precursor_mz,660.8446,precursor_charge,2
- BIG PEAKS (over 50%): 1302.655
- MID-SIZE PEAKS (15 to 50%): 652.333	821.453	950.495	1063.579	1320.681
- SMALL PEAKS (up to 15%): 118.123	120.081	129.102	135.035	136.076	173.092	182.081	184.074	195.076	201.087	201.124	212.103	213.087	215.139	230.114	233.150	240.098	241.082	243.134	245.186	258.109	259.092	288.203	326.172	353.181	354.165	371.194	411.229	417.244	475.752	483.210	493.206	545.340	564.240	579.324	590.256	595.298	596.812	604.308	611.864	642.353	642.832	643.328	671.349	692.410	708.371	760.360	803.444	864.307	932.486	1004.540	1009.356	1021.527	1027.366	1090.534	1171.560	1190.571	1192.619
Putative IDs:
1. QEIEEFKERL (confidence 99%)
PTMs: none
Molecular formula: C58H93N15O20
Error: +1.9 ppm
Cleavages seen: 9 of 9
Protein: Protein PET100 homolog, mitochondrial (PET100, P0DJ07)
Species: Homo sapiens
Measured neutral mass: 1319.675 Da
Residues whose order the peaks leave open: none
Fragment matches: 1320.681 parent | 1063.579 y_8 | 652.333 parent-NH3^2+ | 950.495 y_7 | 821.453 y_6 | 692.410 y_5 | 240.098 b_2-H2O | 258.109 b_2 | 932.486 y_7-H2O | 545.340 y_4 | 595.298 b_9^2+ | 417.244 y_3 | 241.082 b_2-NH3 | 230.114 a_2 | 1192.619 y_9 | 288.203 y_2 | 411.229 y_6^2+ | 354.165 b_3-NH3 | 120.081 imm(F) | 475.752 y_7^2+ | 596.812 y_9^2+ | 803.444 y_6-H2O | 371.194 b_3 | 353.181 b_3-H2O | 483.210 b_4-NH3

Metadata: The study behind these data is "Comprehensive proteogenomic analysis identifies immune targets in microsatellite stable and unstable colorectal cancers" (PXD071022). Sample origin: Homo sapiens. Conditions of this sample: material: primary tumor tissue (large intestine); clinical group: colorectal adenocarcinoma; extract: HLA class I peptides (W6/32 immunoprecipitation). Enzyme field: none; sample not digested. Instrument: Orbitrap Ascend.